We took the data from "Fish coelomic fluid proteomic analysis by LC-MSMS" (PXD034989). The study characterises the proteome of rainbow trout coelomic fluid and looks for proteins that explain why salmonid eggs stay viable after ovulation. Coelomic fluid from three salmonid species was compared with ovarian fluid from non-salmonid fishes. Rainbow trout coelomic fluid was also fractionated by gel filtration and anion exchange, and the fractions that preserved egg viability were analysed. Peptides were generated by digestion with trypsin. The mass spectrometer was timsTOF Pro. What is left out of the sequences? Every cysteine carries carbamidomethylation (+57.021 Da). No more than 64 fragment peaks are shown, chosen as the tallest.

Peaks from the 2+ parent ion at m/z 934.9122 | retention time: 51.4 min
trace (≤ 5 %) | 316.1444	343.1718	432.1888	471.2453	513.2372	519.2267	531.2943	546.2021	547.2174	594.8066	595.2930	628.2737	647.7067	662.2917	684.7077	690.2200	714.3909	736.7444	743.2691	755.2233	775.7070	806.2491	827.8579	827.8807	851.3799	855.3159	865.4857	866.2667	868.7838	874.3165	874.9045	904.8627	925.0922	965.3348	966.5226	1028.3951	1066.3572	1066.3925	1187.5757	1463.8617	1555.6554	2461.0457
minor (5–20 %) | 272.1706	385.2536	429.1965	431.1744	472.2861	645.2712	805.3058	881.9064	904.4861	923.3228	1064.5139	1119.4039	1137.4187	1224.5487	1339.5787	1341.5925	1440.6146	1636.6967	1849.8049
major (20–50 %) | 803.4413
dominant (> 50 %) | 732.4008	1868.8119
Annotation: [(272.1706, "y2 +PR"), (385.2536, "y3 +I"), (472.2861, "y4 +S"), (732.4008, "y6 +PY"), (803.4413, "y7 +A"), (904.4861, "y8 +T"), (1064.5139, "y9 +C"), (1224.5487, "y10 +C"), (1339.5787, "y11 +D"), (1440.6146, "y12 +T"), (1555.6554, "y13 +D"), (827.8579, "y14^2+ +V"), (429.1965, "b4"), (645.2712, "b6 +TD"), (805.3058, "b7 +C"), (965.3348, "b8 +C"), (1066.3925, "b9 +T"), (1137.4187, "b10 +A"), (714.3909, "y6-H2O"), (1636.6967, "y14-H2O"), (1119.4039, "b10-H2O"), (1868.8119, "precursor"), (431.1744, "DVDT internal")]
Possible identities: {"VDVDTDCCTAPYSIPR": "confident, 99%"}
Modified residues: only the fixed ones | Bond coverage: 12 of 15